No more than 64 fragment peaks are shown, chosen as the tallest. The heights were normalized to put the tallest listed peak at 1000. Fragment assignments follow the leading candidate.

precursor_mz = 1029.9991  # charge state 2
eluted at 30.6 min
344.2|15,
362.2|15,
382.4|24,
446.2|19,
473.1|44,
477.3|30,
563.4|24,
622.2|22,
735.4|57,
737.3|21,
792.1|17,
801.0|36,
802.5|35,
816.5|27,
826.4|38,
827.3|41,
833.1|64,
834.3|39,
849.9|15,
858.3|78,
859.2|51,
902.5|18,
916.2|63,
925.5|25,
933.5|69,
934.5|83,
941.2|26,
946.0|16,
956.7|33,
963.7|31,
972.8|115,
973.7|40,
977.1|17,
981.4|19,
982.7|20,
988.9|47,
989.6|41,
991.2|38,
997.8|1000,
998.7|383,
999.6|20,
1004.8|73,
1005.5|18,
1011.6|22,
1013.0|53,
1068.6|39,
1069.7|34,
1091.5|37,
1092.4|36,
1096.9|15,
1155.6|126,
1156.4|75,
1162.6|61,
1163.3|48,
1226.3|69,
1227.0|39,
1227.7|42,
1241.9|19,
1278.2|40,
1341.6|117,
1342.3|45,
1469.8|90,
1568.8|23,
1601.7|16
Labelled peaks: 997.8 is y8+, 1068.6 is y9+ +A, 1155.6 is y10+ +S, 1341.6 is y12+ +DA, 1469.8 is y13+ +K, 735.4 is y13++, 1568.8 is y14+ +V, 972.8 is y17++ +IDF, 344.2 is b3+ +DID, 473.1 is b4-H2O+, 816.5 is b7-NH3+, 998.7 is y8+ M+1
Call: DIDFVKDASAPVSQYM[Oxidation]TR, 0.99
Elemental formula: C89H139N23O31S
Theoretical neutral mass: 2057.9728 Da
Precursor error: +5.3 ppm
Matched intensity: 52%
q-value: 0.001
Protein match: Inosine-5'-monophosphate dehydrogenase (P50098)
Taxon: Trypanosoma brucei
Neutral mass: 2057.984 Da
Residues the ladder does not order: I2-D3, D7-A8, P11-R18

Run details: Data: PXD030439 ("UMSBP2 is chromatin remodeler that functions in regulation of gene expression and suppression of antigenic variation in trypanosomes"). Organism(s): Trypanosoma brucei. Sample conditions: material: cell lysate; treatment: affinity pull-down with TbUMSBP2 bait; extract: high-salt eluate, SDS-PAGE gel band, tryptic digest. The digest was prepared with trypsin. The instrument in this experiment was LTQ Orbitrap; ions were fragmented by CID. The fragment scans are low resolution (about ±0.5 m/z).